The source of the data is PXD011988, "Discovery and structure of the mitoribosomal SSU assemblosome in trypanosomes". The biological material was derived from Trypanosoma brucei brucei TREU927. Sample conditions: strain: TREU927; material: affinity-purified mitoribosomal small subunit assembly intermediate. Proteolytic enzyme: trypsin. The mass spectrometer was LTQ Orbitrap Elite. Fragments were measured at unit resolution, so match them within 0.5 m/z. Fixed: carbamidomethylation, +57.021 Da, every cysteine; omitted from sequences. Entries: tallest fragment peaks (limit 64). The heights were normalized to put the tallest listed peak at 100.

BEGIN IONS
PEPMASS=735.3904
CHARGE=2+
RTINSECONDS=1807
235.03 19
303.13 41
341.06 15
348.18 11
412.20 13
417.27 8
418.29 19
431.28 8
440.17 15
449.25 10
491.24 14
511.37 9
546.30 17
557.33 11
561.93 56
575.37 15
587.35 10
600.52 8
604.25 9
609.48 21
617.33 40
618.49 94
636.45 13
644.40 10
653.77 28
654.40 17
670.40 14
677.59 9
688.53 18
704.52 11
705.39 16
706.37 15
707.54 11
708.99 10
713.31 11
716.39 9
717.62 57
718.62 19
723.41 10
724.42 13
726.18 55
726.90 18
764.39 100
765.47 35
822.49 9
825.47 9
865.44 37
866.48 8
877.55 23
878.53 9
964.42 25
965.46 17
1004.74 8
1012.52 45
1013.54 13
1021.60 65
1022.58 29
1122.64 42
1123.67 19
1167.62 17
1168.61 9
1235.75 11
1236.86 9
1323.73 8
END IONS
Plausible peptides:
1. YALTGSIFAQDRK | near certain
PTMs: none; Formula: C66H104N18O20; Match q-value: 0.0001; Species: Trypanosoma brucei
Ions assigned: 235.03 b2 | 303.13 y2 | 348.18 b3 | 418.29 y3 | 431.28 b4-H2O | 449.25 b4 | 511.37 y9++ | 546.30 y4 | 561.93 y10++ | 575.37 b6-H2O | 617.33 y5 | 618.49 y11++ | 726.18 prec-H2O++ | 764.39 y6 | 765.47 y6 M+1 | 877.55 y7 | 878.53 y7 M+1 | 964.42 y8 | 965.46 y8 M+1 | 1021.60 y9 | 1022.58 y9 M+1 | 1122.64 y10 | 1123.67 y10 M+1 | 1167.62 b11 | 1168.61 b11 M+1 | 1235.75 y11 | 1236.86 y11 M+1 | 1323.73 b12